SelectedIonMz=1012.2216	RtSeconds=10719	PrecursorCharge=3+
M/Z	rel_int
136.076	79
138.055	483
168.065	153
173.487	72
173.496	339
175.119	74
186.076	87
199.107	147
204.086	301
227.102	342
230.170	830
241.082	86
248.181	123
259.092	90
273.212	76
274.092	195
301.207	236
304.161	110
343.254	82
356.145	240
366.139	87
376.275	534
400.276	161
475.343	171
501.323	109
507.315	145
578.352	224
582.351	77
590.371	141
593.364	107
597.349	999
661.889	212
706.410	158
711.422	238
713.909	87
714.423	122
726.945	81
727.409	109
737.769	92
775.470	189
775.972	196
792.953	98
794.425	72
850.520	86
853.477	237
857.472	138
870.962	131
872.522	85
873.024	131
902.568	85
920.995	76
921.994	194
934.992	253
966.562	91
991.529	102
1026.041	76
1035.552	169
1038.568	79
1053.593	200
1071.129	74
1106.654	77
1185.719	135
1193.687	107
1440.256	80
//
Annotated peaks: Y immonium = 136.076 | cleaved tag = 230.170 | a1 = 273.212 | b1 = 301.207 | y1 = 376.275 | b2 = 400.276 | b3 = 501.323 | y2 = 507.315 | y3 = 578.352 | b7 2+ = 597.349 | y4 = 706.410 | b9 2+ = 727.409 | y5 = 853.477 | b12 2+ = 870.962 | b13 2+ = 934.992 | y6 = 966.562 | b14 2+ = 991.529 | b15-H2O 2+ = 1026.041 | y7 = 1053.593 | b7 = 1193.687
Likeliest peptide: [TMT6plex]-AVTGYK[TMT6plex]DPYTGEQISLFQAMK[TMT6plex] [99%]
Modifications: a TMT 6/10/11-plex tag on the N-terminus, a TMT 6/10/11-plex tag on K6 and a TMT 6/10/11-plex tag on K21; Chemical formula: C130[13C]12H223N28[15N]3O39S; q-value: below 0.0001; Observed mass: 3033.643 Da; Stretches of unproven order: G4-D7, P8-Y9, T10-E12

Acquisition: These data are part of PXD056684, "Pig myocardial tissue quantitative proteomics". Taxon: Sus scrofa domesticus. The study asks how low cumulative doses of doxorubicin affect the myocardium of pigs with pre-existing left ventricular pressure overload from aortic banding. Sixteen pigs were split into control, doxorubicin, banding and banding plus doxorubicin groups, and the heart tissue was analysed by TMT10plex quantitative proteomics, with groups mixed within each multiplex run. Myocardial proteins were digested with trypsin on 30K filters and labelled with TMT10plex. Peptides were separated on a 50 cm C18 nano-column with a 300 min gradient and analysed on an Orbitrap Fusion by DDA with HCD fragmentation. Conditions of this sample: strain: Large White; material: myocardial tissue. Digestion was done with trypsin. Spectra from Orbitrap Fusion, fragmentation method HCD.